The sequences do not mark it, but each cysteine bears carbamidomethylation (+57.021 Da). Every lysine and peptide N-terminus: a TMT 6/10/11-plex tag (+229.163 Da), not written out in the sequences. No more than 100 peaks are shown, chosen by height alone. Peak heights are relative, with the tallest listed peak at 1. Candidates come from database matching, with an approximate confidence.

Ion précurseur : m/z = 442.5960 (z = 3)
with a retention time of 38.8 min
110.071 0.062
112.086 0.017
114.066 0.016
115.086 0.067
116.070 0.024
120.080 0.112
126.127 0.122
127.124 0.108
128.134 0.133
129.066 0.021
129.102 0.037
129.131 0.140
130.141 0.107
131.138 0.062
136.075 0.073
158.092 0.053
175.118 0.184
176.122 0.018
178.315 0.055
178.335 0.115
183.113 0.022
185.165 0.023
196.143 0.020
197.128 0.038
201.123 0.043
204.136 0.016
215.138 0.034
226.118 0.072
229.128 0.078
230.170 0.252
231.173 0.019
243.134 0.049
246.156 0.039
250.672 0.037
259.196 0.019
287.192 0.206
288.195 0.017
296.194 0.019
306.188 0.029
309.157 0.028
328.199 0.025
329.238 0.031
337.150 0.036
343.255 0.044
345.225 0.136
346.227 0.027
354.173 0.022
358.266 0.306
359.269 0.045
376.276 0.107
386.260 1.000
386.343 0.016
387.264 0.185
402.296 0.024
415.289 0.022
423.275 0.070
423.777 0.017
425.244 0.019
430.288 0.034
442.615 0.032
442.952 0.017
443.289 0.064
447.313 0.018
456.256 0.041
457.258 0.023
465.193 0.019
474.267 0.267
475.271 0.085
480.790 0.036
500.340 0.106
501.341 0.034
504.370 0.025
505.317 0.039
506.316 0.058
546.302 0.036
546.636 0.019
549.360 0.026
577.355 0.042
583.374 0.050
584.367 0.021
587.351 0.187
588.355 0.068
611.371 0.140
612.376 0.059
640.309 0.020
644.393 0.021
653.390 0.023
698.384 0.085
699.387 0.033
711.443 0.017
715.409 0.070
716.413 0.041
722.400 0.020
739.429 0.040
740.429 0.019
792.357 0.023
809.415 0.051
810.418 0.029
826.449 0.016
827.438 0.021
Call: GVPQQIEVAR
Probability: 99%
Mods: only the fixed ones | Calculated monoisotopic mass: 1324.7666 Da | Error: -0.3 ppm | Share of listed intensity explained: 70% | Precursor neutral mass: 1324.766 Da
Ion assignments: Imm-R-NH3 112.09, tag reporter 126.13, tag reporter 127.12, tag reporter 128.13, tag reporter 129.13, tag reporter 130.14, tag reporter 131.14, y1-NH3 158.09, y1 175.12, y1 13C 176.12, int VP 197.13, int IE-CO 215.14, int PQ 226.12, y2-NH3 229.13, intact tag 230.17, intact tag 13C 231.17, int IE 243.13, y2 246.16, a1 259.20, b1 287.19, b1 13C 288.20, y3-NH3 328.20, y3 345.23, y3 13C 346.23, a2 358.27, a2 13C 359.27, b2 386.26, b2 13C 387.26, y4-H2O 456.26, y4-H2O 13C 457.26, y4 474.27, y4 13C 475.27, a4 583.37, y5 587.35, y5 13C 588.36, b4 611.37, b4 13C 612.38, y6-NH3 698.38, y6-NH3 13C 699.39, y6 715.41, y6 13C 716.41, b5-NH3 722.40, b5 739.43, b5 13C 740.43, y7-NH3 826.45

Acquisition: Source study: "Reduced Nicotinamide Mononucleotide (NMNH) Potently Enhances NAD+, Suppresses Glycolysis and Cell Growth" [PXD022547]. Organism of origin: Homo sapiens. Proteins were digested with trypsin. Acquisition details: instrument Orbitrap Fusion Lumos, fragmentation HCD.